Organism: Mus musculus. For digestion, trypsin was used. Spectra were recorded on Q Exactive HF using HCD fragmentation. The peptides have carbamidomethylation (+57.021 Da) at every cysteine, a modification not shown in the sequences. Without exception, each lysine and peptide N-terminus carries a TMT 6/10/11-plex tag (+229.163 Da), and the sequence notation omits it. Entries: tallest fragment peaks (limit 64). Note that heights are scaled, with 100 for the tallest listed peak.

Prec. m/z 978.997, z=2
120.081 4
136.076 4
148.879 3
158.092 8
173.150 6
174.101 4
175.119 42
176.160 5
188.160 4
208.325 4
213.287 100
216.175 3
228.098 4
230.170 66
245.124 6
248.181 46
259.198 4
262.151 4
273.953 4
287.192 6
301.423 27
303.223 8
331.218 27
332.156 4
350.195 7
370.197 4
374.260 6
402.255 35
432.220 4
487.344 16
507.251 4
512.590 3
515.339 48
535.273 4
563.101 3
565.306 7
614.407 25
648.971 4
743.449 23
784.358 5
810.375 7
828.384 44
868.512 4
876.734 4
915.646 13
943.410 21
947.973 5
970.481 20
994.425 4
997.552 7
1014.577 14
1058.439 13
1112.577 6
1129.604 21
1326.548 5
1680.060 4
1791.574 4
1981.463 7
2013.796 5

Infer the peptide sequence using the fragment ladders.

Precursor record: m/z 978.997 | charge 2+ | neutral mass 1955.979 Da.

y ladder (C-terminus first), start = water + proton (19.018):
y1 175.119: +156.101 = R
y2 262.151: +87.032 = S
y? 507.251: +245.100 = a gap (could be M + N, in either order)
y? 828.384: +321.133 = residues not identified by this step
y? 943.410: +115.026 = D
y? 1058.439: +115.029 = D
MH+ exceeds the last y ion by 898.55, corresponding to residues not identified by this step

The b ladder begins at 1.007 (a proton) and is read from the N-terminus:
b1 331.218: +330.211 = T with the terminal +229.16
b2 402.255: +71.037 = A
b3 515.339: +113.084 = L/I
b4 614.407: +99.068 = V
b5 743.449: +129.042 = E
b7 1014.577: +271.128 = a gap (could be D + R, in either order)
b8 1129.604: +115.027 = D

The complement of y 1058.439 lies 156.11 from b 743.449: R

Combined: TALVERDD<gap 321.133><gap 245.100>SR. These steps give only the mass of each gap. Read L as L or I.

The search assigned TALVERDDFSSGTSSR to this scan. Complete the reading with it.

- FSS: calculated 321.132, observed 321.133
- GTS: calculated 245.101, observed 245.100
Peptide mass: 1955.975 Da (calculated).

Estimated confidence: confident, 99%
Labelled peaks: y(1) (175.12), y(2) (262.15), y(5) (507.25), y(8) (828.38), y(9) (943.41), y(10) (1058.44), b(1) (331.22), b(2) (402.26), b(3) (515.34), b(4) (614.41), b(5) (743.45), b(7) (1014.58), b(8) (1129.60), b(8) 2+ (565.31), y(1)-NH3 (158.09), y(2)-NH3 (245.12), y(3)-NH3 (332.16), y(4)-H2O (432.22), y(8)-H2O (810.38), y(12)-NH3 (1326.55), b(7)-NH3 (997.55), b(8)-NH3 (1112.58), a(1) (303.22), a(2) (374.26), a(3) (487.34), parent-NH3 2+ (970.48), imm. F (120.08), whole tag (230.17)